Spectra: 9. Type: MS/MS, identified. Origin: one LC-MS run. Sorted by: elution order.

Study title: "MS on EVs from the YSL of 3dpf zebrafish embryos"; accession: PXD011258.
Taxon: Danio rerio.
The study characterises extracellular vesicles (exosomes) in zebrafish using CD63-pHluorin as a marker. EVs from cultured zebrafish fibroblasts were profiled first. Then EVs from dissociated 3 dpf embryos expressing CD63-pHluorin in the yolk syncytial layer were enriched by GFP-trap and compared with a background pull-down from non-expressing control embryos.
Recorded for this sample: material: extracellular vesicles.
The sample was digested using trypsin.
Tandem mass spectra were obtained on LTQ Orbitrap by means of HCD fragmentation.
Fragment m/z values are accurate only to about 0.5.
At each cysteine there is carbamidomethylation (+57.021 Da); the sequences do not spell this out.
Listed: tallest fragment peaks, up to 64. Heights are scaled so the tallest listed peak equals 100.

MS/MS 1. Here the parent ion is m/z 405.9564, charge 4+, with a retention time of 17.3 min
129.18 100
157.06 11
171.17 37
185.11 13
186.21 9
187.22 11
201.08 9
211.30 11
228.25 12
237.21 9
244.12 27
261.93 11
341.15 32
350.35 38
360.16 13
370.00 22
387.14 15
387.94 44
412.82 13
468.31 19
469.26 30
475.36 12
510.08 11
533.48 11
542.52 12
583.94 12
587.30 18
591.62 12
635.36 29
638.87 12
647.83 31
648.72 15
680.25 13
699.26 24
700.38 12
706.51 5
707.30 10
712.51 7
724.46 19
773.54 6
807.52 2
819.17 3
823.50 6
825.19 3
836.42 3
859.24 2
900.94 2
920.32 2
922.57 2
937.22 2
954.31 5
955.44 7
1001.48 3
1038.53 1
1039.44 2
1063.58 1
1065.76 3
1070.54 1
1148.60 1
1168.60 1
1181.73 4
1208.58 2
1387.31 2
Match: VVKEDDVHPM(ox)NPPK
Conf.: 99%
Modifications: oxidation on M10
Labelled peaks:
- y2, 244.12
- y3, 341.15
- y4++, 228.25
- y6, 699.26
- y6++, 350.35
- y7, 836.42
- y8++, 468.31
- y11++, 647.83
- b8, 922.57
- b9++, 510.08
- b10++, 583.94
- y1-H2O, 129.18
- y11-H2O++, 638.87
- b9-H2O, 1001.48
- b12-H2O++, 680.25
- a2 or y3++, 171.17
- y6 isotope, 700.38

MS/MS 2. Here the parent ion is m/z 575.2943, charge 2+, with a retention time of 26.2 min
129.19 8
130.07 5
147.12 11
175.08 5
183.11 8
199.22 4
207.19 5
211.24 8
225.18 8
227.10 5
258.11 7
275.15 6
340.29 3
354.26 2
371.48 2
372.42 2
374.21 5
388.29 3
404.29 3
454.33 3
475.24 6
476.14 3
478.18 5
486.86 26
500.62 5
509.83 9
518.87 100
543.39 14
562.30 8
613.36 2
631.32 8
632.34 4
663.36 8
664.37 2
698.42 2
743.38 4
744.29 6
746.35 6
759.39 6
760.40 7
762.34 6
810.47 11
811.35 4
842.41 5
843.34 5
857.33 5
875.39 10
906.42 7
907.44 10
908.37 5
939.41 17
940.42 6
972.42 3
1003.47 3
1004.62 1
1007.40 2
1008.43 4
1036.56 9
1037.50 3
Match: LPEM(ox)TSSIQK
Conf.: 99%
Modifications: oxidation on M4
Species: Danio rerio
Labelled peaks:
- y1, 147.12
- y2, 275.15
- y3, 388.29
- y4, 475.24
- y5, 562.30
- y6, 663.36
- y7, 810.47
- y8, 939.41
- y9, 1036.56
- y9++, 518.87
- b2, 211.24
- b3, 340.29
- b7, 762.34
- b8, 875.39
- b9, 1003.47
- y1-H2O, 129.19
- y2-NH3, 258.11
- y9-H2O++, 509.83
- b7-H2O, 744.29
- b8-H2O, 857.33
- a2, 183.11
- y6 isotope, 664.37
- y7 isotope, 811.35
- y8 isotope, 940.42
- b9 isotope, 1004.62
- y9 isotope, 1037.50

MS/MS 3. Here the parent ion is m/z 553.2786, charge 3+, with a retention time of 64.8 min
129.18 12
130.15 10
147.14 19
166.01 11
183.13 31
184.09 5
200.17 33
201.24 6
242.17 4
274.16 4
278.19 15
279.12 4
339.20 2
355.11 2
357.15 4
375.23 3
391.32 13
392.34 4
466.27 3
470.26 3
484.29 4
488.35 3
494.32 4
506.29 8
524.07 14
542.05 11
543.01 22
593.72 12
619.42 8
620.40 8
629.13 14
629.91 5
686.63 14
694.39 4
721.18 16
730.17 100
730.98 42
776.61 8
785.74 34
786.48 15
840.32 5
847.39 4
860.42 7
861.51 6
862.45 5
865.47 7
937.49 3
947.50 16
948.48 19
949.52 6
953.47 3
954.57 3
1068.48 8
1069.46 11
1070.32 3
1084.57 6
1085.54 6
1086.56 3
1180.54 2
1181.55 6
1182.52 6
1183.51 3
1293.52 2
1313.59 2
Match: AQSDATHSIQIDLMK
Conf.: 99%
Modifications: none
Species: Danio rerio
Labelled peaks:
- y1, 147.14
- y2, 278.19
- y3, 391.32
- y4, 506.29
- y5, 619.42
- y7, 860.42
- y8, 947.50
- y9, 1084.57
- y9++, 543.01
- y10++, 593.72
- y11++, 629.13
- y12++, 686.63
- y13++, 730.17
- b2, 200.17
- y1-H2O, 129.18
- y4-H2O, 488.35
- b2-NH3, 183.13
- y3 isotope, 392.34

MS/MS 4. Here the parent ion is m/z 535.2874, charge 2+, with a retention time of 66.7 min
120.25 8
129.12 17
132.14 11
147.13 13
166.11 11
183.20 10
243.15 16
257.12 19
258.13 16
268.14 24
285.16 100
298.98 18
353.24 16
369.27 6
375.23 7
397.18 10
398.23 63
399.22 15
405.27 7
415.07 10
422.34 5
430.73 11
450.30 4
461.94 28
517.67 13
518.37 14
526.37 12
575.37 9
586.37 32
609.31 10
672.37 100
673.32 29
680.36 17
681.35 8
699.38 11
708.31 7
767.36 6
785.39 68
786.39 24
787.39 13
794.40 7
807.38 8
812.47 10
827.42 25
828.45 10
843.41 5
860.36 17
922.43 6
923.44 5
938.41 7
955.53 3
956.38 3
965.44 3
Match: FHLPGLEEK
Conf.: 99%
Modifications: none
Species: Danio rerio
Labelled peaks:
- y1, 147.13
- y3, 405.27
- y4, 518.37
- y5, 575.37
- y6, 672.37
- y7, 785.39
- y8, 922.43
- y8++, 461.94
- b2, 285.16
- b3, 398.23
- b7, 794.40
- b8, 923.44
- y1-H2O, 129.12
- y7-H2O, 767.36
- a2, 257.12
- parent-H2O++, 526.37
- b3 isotope, 399.22
- y6 isotope, 673.32
- y7 isotope, 786.39

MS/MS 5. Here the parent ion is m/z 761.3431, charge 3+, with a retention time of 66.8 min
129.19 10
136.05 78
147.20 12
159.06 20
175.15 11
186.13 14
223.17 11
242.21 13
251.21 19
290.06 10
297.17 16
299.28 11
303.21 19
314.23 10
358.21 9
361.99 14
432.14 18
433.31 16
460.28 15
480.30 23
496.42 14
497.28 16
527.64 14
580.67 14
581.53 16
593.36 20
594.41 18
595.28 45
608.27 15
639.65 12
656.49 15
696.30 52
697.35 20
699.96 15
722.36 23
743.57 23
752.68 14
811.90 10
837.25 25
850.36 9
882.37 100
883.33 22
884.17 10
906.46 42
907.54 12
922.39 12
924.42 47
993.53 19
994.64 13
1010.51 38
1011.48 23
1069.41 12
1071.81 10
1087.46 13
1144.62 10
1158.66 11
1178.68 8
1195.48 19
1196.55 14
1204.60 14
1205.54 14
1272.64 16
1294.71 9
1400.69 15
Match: HINDLEDSYGQQWTYEQR
Conf.: 99%
Modifications: none
Species: Danio rerio
Labelled peaks:
- y1, 175.15
- y2, 303.21
- y3, 432.14
- y4, 595.28
- y5, 696.30
- y6, 882.37
- y7, 1010.51
- y9, 1195.48
- b2, 251.21
- b4, 480.30
- b5, 593.36
- b5++, 297.17
- b6, 722.36
- b6++, 361.99
- b8, 924.42
- b9, 1087.46
- b10, 1144.62
- b11, 1272.64
- b12, 1400.69
- b8-H2O, 906.46
- a2, 223.17
- immonium Y, 136.05
- immonium W, 159.06
- y5 isotope, 697.35
- y6 isotope, 883.33
- b8-H2O isotope, 907.54
- y7 isotope, 1011.48
- y9 isotope, 1196.55

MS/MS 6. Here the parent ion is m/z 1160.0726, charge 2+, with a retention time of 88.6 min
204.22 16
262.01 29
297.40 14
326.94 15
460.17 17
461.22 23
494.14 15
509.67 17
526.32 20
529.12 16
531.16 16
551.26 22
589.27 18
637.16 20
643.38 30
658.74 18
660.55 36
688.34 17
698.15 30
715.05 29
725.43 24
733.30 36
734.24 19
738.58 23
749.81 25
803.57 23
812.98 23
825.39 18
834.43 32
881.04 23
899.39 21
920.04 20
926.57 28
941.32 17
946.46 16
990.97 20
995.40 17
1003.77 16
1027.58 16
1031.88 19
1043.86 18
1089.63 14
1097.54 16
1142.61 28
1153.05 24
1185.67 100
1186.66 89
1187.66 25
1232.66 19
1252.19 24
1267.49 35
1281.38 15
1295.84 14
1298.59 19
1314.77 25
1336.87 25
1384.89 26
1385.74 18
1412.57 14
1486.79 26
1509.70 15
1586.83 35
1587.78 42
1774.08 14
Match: GEVTCSVTTAQPLDEASLAELK
Conf.: 90%
Modifications: only the fixed ones
Species: Danio rerio
Labelled peaks:
- y4, 460.17
- y6, 660.55
- y11, 1185.67
- y13, 1384.89
- y15, 1586.83
- b7, 733.30
- b8, 834.43
- y6-NH3, 643.38
- b5-H2O, 529.12
- b7 isotope, 734.24
- y11 isotope, 1186.66
- y13 isotope, 1385.74
- y15 isotope, 1587.78

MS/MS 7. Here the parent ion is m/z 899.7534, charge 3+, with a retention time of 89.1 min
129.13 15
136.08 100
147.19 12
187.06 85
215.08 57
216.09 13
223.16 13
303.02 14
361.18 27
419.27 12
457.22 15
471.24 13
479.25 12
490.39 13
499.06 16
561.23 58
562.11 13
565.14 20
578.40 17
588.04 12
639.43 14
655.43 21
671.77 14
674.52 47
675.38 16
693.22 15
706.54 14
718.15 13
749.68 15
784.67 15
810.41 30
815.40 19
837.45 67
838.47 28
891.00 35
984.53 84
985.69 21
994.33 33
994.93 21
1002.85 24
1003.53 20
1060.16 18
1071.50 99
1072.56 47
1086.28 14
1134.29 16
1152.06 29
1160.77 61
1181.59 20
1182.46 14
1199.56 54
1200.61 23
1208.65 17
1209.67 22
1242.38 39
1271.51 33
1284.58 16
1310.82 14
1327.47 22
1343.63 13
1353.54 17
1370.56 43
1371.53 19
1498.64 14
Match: DVYSNNPNHDDVQQSFYLAETLK
Conf.: 99%
Modifications: none
Species: Danio rerio
Labelled peaks:
- y1, 147.19
- y3, 361.18
- y4, 490.39
- y5, 561.23
- y6, 674.52
- y7, 837.45
- y7++, 419.27
- y8, 984.53
- y9, 1071.50
- y10, 1199.56
- y17++, 1002.85
- y20++, 1160.77
- y21++, 1242.38
- b2, 215.08
- b6, 693.22
- b11, 1271.51
- b12, 1370.56
- b13, 1498.64
- b13++, 749.68
- y1-H2O, 129.13
- y10-H2O, 1181.59
- y11-H2O++, 655.43
- b12-NH3, 1353.54
- a2, 187.06
- y18++ or b18-H2O++, 1060.16
- immonium Y, 136.08
- y5 isotope, 562.11
- y6 isotope, 675.38
- y7 isotope, 838.47
- y8 isotope, 985.69
- y9 isotope, 1072.56
- y10-H2O isotope, 1182.46
- y10 isotope, 1200.61
- b12 isotope, 1371.53

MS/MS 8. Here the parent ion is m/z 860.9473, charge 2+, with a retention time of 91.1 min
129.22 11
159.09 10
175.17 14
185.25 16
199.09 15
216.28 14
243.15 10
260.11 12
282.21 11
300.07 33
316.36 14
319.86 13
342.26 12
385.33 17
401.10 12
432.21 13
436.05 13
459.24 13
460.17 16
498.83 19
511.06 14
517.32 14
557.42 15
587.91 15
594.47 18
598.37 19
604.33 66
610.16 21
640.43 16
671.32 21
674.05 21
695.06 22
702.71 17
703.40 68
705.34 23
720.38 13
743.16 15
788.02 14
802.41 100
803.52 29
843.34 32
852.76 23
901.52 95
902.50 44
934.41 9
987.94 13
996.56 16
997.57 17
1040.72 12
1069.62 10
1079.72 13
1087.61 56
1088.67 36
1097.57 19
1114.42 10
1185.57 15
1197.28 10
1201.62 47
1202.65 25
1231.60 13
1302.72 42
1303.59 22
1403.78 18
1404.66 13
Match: DTTTTNWVVVSATVAR
Conf.: 99%
Modifications: none
Species: Danio rerio
Labelled peaks:
- y1, 175.17
- y5, 517.32
- y6, 604.33
- y7, 703.40
- y8, 802.41
- y9, 901.52
- y10, 1087.61
- y11, 1201.62
- y12, 1302.72
- y13, 1403.78
- y10-H2O, 1069.62
- b2-H2O, 199.09
- b3-H2O, 300.07
- b4-H2O, 401.10
- immonium W, 159.09
- y8 isotope, 803.52
- y9 isotope, 902.50
- y10 isotope, 1088.67
- y11 isotope, 1202.65
- y12 isotope, 1303.59
- y13 isotope, 1404.66

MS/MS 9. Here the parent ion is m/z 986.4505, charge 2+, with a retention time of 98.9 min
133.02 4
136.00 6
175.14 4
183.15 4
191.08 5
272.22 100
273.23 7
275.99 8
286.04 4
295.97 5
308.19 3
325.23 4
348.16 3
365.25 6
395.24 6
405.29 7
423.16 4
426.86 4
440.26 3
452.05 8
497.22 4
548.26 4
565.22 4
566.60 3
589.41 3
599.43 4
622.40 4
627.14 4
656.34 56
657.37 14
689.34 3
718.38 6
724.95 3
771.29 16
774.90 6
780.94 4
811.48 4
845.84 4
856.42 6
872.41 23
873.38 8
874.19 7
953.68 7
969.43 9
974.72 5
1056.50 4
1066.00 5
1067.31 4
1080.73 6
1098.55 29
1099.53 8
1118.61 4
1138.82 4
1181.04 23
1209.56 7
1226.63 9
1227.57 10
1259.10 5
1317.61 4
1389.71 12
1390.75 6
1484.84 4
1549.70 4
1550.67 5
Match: SMGFCYQILTDPATDPR
Conf.: 99%
Modifications: only the fixed ones
Species: Danio rerio
Labelled peaks:
- y1, 175.14
- y2, 272.22
- y6, 656.34
- y7, 771.29
- y8, 872.41
- y10, 1098.55
- y11, 1226.63
- y12, 1389.71
- y13, 1549.70
- b3, 275.99
- b4, 423.16
- y11-NH3, 1209.56
- b4-H2O, 405.29
- b5-H2O, 565.22
- b7-H2O, 856.42
- b8-H2O, 969.43
- a2, 191.08
- a4, 395.24
- a6, 718.38
- immonium Y, 136.00
- y6 isotope, 657.37
- y8 isotope, 873.38
- y10 isotope, 1099.53
- y12 isotope, 1390.75